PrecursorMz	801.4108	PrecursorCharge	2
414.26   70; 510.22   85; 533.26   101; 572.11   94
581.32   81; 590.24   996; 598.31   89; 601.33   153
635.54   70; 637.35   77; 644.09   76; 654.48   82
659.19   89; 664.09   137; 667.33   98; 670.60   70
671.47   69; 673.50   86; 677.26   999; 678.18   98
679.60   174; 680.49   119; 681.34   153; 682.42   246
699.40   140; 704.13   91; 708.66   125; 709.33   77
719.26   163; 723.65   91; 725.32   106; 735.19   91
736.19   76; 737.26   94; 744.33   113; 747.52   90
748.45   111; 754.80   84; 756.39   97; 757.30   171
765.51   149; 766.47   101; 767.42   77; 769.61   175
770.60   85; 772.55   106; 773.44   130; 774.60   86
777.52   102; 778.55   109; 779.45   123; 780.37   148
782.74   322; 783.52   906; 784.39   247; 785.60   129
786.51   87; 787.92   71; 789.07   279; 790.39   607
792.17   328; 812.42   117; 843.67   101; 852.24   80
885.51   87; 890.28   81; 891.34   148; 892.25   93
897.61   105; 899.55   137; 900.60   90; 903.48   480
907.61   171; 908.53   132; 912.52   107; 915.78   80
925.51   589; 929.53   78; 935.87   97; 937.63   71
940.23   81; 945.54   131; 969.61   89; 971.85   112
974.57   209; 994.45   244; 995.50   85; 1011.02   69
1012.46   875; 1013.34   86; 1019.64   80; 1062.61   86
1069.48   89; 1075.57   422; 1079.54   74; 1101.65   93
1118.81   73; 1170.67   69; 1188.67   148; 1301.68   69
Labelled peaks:
533.26	y4+
590.24	y5+ +G
677.26	y6+ +S
790.39	y7+ +I
903.48	y8+ +L
974.57	y9+ +A
1075.57	y10+ +T
1188.67	y11+ +L
1301.68	y12+ +L
414.26	b4+
699.40	b7+ +LTA
812.42	b8+ +L
925.51	b9+ +I
1012.46	b10+ +S
1170.67	y11-H2O+
510.22	b5-NH3+
681.34	b7-H2O+
792.17	parent-H2O++
678.18	y6+ M+1
1013.34	b10+ M+1
Putative IDs:
1. DNALLTALISGNDER (almost certain, 99%)
PTMs: none; Theoretical neutral mass: 1600.8057 Da; Mass error: +0.9 ppm; Bond coverage: 9 of 14; Measured neutral mass: 1600.807 Da; Residues whose order the peaks leave open: D1-A3, N12-R15

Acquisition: The digestion used trypsin. Spectra were recorded on LTQ Orbitrap Velos using CID fragmentation. Expect fragment mass errors of up to 0.5 m/z.